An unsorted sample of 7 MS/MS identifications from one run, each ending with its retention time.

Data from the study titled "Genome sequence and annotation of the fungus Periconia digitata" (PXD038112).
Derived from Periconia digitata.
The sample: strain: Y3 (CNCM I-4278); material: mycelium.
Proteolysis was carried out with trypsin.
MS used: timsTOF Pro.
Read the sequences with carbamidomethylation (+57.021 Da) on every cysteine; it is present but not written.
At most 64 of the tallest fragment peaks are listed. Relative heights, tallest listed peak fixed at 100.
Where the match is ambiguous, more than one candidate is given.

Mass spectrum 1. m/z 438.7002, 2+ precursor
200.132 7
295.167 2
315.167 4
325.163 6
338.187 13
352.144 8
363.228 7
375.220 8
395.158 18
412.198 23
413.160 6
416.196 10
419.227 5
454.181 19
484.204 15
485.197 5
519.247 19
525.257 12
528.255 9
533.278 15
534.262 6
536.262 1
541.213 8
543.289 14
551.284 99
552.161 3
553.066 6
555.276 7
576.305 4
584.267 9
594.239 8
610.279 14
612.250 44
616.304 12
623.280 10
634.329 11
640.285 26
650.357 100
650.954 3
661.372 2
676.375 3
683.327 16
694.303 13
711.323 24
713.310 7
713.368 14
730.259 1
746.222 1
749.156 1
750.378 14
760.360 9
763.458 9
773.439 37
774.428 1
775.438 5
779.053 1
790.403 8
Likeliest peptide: GMHSAVGAF
Estimated confidence: 0.95
Ions assigned: [(315.167, "int(SAVG)"), (413.160, "b4"), (484.204, "b5"), (533.278, "y6-H2O"), (551.284, "y6"), (640.285, "b7"), (683.327, "a8"), (711.323, "b8")]
Eluted at 16.9 min

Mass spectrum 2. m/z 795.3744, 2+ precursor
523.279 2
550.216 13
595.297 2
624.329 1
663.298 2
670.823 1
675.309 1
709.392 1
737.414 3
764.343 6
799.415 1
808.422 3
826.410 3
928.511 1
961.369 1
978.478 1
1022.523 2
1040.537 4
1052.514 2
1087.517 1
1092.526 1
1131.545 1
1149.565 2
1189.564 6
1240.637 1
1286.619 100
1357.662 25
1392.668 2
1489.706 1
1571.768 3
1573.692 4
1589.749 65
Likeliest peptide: TMAPPNTITIPCHH
Estimated confidence: 0.99
Ions assigned: [(550.216, "y4"), (595.297, "y10++"), (624.329, "int(PPNTIT)"), (663.298, "y5"), (670.823, "y12-NH3++"), (764.343, "y6"), (826.410, "b8"), (978.478, "y8"), (1022.523, "b10-H2O"), (1040.537, "b10"), (1092.526, "y9"), (1189.564, "y10"), (1286.619, "y11"), (1357.662, "y12"), (1589.749, "precursor")]
Eluted at 21.9 min

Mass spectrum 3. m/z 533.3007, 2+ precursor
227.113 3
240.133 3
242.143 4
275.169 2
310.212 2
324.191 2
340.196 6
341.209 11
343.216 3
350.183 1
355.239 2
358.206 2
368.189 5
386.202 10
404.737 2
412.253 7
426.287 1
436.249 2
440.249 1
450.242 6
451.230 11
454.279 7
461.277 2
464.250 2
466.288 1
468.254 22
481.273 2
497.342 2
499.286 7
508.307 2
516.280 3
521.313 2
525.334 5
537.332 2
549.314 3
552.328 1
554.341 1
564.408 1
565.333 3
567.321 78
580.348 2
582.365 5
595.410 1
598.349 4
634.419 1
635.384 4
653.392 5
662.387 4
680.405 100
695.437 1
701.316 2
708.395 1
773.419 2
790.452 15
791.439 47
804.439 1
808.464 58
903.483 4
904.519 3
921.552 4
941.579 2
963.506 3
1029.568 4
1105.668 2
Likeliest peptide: GSLQIVQIAH
Estimated confidence: 0.99
Ions assigned: [(227.113, "y2"), (240.133, "b3-H2O"), (340.196, "y3"), (358.206, "a4"), (368.189, "b4-H2O"), (386.202, "b4"), (404.737, "y7++"), (412.253, "int(VQIA)"), (450.242, "y4-H2O"), (451.230, "y4-NH3"), (461.277, "y8++"), (468.254, "y4"), (481.273, "b5-H2O"), (499.286, "b5"), (567.321, "y5"), (580.348, "b6-H2O"), (598.349, "b6"), (680.405, "y6"), (708.395, "b7-H2O"), (791.439, "y7-NH3"), (808.464, "y7"), (904.519, "y8-NH3"), (921.552, "y8")]
Eluted at 27.2 min

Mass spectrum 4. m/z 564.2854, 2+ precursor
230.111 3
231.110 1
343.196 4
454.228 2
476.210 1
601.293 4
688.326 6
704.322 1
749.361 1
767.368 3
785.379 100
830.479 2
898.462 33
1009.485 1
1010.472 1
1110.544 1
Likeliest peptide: TQIPSFGSYK
Estimated confidence: 0.99
Ions assigned: [(230.111, "b2"), (343.196, "b3"), (454.228, "y4"), (476.210, "int(PSFGS)"), (601.293, "y5"), (688.326, "y6"), (767.368, "y7-H2O"), (785.379, "y7"), (898.462, "y8"), (1009.485, "y9-NH3")]
Eluted at 23.9 min

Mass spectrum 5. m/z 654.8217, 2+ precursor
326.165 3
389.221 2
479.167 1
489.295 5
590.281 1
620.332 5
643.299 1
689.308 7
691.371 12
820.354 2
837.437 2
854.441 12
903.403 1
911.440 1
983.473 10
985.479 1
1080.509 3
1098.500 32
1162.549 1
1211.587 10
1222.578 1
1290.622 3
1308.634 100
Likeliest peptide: PIDEYAMTQLK
Estimated confidence: 0.99
Ions assigned: [(326.165, "b3"), (489.295, "y4"), (620.332, "y5"), (689.308, "b6"), (691.371, "y6"), (820.354, "b7"), (854.441, "y7"), (903.403, "b8-H2O"), (983.473, "y8"), (1080.509, "y9-H2O"), (1098.500, "y9"), (1162.549, "b10"), (1211.587, "y10"), (1308.634, "precursor")]
Eluted at 26.7 min

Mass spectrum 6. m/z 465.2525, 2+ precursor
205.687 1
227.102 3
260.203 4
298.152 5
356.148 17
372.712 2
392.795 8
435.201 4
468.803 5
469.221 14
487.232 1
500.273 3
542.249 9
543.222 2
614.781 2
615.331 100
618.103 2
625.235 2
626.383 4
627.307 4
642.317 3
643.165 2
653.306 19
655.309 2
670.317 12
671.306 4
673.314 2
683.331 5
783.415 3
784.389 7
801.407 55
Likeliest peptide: KWPEELK
Estimated confidence: 0.95
Ions assigned: [(227.102, "int(PE)"), (298.152, "b2-NH3"), (356.148, "int(PEE)"), (500.273, "y4-H2O"), (615.331, "y5"), (670.317, "b5"), (783.415, "b6"), (784.389, "y6-NH3"), (801.407, "y6")]
Eluted at 13.4 min

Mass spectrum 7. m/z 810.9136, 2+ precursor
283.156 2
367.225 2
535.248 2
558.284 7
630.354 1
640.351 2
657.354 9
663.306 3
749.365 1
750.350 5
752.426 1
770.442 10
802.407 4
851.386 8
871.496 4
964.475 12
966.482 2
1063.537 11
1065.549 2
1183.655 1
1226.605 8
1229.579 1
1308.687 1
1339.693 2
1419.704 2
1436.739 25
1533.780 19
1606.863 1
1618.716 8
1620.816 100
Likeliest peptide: SPPLYVLTSQCLDK
Estimated confidence: 0.99
Ions assigned: [(535.248, "y4"), (558.284, "b5"), (657.354, "b6"), (663.306, "y5"), (750.350, "y6"), (752.426, "b7-H2O"), (770.442, "b7"), (802.407, "precursor-NH3++"), (851.386, "y7"), (871.496, "b8"), (964.475, "y8"), (1063.537, "y9"), (1226.605, "y10"), (1229.579, "b11-NH3"), (1339.693, "y11"), (1419.704, "y12-NH3"), (1436.739, "y12"), (1533.780, "y13"), (1620.816, "precursor")]
Eluted at 32.1 min